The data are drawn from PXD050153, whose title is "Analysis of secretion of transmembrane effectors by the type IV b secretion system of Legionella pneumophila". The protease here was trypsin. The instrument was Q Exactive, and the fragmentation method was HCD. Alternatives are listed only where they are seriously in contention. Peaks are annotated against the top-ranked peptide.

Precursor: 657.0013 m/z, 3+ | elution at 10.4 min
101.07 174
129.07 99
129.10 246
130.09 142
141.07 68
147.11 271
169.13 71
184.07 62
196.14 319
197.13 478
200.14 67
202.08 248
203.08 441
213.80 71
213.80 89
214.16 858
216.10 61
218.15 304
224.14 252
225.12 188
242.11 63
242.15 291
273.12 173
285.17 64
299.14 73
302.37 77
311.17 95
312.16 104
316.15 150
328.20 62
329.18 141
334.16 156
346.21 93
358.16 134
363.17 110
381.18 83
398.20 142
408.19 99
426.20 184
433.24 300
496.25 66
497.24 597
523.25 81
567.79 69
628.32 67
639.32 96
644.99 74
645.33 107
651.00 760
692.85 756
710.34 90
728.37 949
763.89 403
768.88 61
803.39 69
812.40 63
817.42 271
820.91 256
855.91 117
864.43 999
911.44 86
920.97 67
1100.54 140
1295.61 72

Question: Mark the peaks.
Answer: 147.11 = y1 +K, 218.15 = y2 +A, 346.21 = y3 +Q, 433.24 = y4 +S, 817.42 = y8, 1100.54 = y11 +PAD, 692.85 = y14 2+ +AGR, 728.37 = y15 2+ +A, 763.89 = y16 2+ +A, 820.91 = y17 2+ +N, 864.43 = y18 2+ +S, 920.97 = y19 2+ +L, 242.15 = b2 +QL, 329.18 = b3 +S, 768.88 = b16 2+, 812.40 = b17 2+ +S, 129.10 = y1-H2O, 130.09 = y1-NH3, 200.14 = y2-H2O, 328.20 = y3-H2O, 855.91 = y18-NH3 2+, 224.14 = b2-H2O, 225.12 = b2-NH3, 311.17 = b3-H2O, 312.16 = b3-NH3, 426.20 = b4-NH3, 496.25 = b5-H2O, 497.24 = b5-NH3, 567.79 = b12-H2O 2+, 710.34 = b15-H2O 2+, 803.39 = b17-H2O 2+, 101.07 = a1, 214.16 = a2, 651.00 = precursor-H2O 3+, 129.07 = int(AG), 184.07 = int(SN-H2O), 202.08 = int(SN), 216.10 = int(SQ), 273.12 = int(SNA), 285.17 = int(AGR)

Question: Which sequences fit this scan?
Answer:
1. QLSNAAAGRPADNGNVSQAK (99%)